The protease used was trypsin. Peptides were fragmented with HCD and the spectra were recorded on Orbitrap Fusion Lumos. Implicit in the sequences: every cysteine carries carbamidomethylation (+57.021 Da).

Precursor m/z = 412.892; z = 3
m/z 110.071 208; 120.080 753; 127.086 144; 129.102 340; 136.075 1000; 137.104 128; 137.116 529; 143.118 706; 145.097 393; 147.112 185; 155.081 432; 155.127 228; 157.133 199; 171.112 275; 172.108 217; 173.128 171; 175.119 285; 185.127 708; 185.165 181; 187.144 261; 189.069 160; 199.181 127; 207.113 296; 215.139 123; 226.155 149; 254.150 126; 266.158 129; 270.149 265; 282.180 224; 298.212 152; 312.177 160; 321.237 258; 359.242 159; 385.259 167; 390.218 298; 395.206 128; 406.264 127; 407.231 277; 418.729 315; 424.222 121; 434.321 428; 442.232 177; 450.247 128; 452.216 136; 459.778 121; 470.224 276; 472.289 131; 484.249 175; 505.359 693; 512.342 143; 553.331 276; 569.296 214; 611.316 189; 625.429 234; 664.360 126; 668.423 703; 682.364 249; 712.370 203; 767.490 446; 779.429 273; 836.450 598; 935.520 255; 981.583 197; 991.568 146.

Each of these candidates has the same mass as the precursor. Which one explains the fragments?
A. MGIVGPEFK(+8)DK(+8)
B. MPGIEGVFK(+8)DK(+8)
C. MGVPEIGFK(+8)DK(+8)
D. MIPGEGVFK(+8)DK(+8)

Choose A, MGIVGPEFK(+8)DK(+8). Per candidate, the matched b and y ions number 9 for A, 4 for B, 5 for C and 4 for D.

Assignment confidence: secure, 99%
Peaks accounted for: 155.127 is y1 | 406.264 is y3 | 553.331 is y4 | 779.429 is y6 | 390.218 is y6(2+) | 836.450 is y7 | 418.729 is y7(2+) | 935.520 is y8 | 189.069 is b2 | 137.116 is y1-H2O | 664.360 is y5-H2O | 254.150 is internal-VGP | 120.080 is imm(F)